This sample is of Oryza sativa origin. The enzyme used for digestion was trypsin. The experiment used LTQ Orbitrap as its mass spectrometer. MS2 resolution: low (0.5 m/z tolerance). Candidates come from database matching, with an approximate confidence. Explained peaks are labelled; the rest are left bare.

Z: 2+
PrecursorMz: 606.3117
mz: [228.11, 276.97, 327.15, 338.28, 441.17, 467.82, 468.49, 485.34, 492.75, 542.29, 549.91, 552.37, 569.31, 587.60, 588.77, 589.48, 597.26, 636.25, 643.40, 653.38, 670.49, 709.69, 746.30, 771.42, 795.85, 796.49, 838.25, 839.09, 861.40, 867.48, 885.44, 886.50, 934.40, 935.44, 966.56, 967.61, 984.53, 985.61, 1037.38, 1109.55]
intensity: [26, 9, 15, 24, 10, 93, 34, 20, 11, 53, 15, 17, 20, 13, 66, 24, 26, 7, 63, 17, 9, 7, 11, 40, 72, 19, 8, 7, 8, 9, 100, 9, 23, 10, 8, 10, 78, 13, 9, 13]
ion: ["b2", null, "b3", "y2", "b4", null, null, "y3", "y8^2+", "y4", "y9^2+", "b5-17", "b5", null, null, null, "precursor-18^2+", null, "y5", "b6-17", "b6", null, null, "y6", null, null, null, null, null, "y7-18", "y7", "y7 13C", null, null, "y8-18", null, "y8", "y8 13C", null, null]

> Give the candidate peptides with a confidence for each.
LNVNQTGFYR - 99%

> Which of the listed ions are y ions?
y2, y3, y4, y5, y6, y7, y8 and y9.

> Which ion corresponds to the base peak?
What appears at m/z 885.44 is y7, namely the last 7 residues (NQTGFYR), charge 1+.

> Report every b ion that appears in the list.
b2, b3, b4, b5 and b6.